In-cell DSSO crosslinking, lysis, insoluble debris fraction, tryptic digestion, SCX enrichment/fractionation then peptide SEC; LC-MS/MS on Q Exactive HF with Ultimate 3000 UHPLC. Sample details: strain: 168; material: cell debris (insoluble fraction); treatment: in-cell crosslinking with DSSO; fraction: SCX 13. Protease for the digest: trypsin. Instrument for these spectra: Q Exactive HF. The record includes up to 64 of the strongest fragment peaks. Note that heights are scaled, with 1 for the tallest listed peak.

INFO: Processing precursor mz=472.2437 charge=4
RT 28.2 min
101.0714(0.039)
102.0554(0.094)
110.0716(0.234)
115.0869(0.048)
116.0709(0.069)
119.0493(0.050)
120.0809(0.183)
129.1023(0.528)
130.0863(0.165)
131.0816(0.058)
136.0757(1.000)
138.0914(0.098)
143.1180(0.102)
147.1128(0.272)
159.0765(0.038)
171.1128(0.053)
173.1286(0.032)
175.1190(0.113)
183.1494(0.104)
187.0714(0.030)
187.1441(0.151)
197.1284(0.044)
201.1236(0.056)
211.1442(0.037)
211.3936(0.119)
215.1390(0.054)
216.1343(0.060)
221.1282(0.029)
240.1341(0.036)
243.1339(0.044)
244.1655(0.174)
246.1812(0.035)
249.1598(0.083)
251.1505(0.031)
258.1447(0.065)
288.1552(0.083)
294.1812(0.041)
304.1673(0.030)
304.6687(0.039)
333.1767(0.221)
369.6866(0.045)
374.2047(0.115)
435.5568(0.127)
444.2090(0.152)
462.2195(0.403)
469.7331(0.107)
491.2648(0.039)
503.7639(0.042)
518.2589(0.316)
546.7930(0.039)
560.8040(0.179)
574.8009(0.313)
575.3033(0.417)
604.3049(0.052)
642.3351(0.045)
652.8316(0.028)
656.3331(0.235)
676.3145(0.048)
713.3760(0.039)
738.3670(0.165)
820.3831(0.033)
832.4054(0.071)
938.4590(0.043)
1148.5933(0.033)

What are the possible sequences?
SKEVVHEEPIYIEGEK
Probability correct: 0.99
Other possibilities: none

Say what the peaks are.
- Imm-E, 102.0554
- Imm-H, 110.0716
- y1-H2O, 129.1023
- y1-NH3, 130.0863
- Imm-Y, 136.0757
- y1, 147.1128
- int. EG-CO, 159.0765
- int. PI-CO, 183.1494
- int. EG, 187.0714
- int. PI, 211.1442
- int. IE-CO, 215.1390
- b2, 216.1343
- int. IE, 243.1339
- y2-H2O, 258.1447
- y5++, 288.1552
- y3, 333.1767
- y6++, 369.6866
- int. PIY, 374.2047
- y4-H2O, 444.2090
- y4, 462.2195
- b8++, 469.7331
- b9++, 518.2589
- b10++, 574.8009
- y5, 575.3033
- b11++, 656.3331
- y6, 738.3670
- b8, 938.4590
- b10, 1148.5933

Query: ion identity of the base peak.
m/z 136.0757 is identified as Imm-Y, representing the immonium ion of tyrosine.